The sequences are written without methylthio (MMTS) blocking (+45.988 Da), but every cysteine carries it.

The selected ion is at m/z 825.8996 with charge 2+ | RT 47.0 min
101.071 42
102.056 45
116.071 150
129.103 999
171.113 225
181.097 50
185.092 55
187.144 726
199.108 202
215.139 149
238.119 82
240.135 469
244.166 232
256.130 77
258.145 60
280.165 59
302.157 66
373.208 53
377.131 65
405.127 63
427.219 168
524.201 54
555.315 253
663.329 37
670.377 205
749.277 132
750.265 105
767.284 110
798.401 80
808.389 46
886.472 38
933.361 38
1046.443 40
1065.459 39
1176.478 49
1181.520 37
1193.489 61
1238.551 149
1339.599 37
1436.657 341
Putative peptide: TLPTGCFNTPSIEKP
P(correct): 0.99
PTMs: only the fixed ones | Theoretical neutral mass: 1649.7793 Da | Cleavages seen: 8 of 14 | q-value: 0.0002 | Organism: Mus musculus
Assignments: {"116.07": "y1", "244.17": "y2", "373.21": "y3", "670.38": "y6", "1181.52": "y10", "1238.55": "y11", "1339.60": "y12", "1436.66": "y13", "215.14": "b2", "555.32": "y5-H2O", "187.14": "a2", "238.12": "int(PTG-H2O)", "256.13": "int(PTG)", "405.13": "int(PTGC)", "427.22": "int(PSIE)", "102.06": "E immonium"}

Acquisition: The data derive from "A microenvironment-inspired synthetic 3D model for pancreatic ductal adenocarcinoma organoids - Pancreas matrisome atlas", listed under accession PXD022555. The material is from Mus musculus. Experimental condition: strain: C57BL/6; material: pancreas; health: normal; extract: extracellular matrix proteins. Proteolysis was carried out with trypsin. Acquired on Q Exactive HF-X.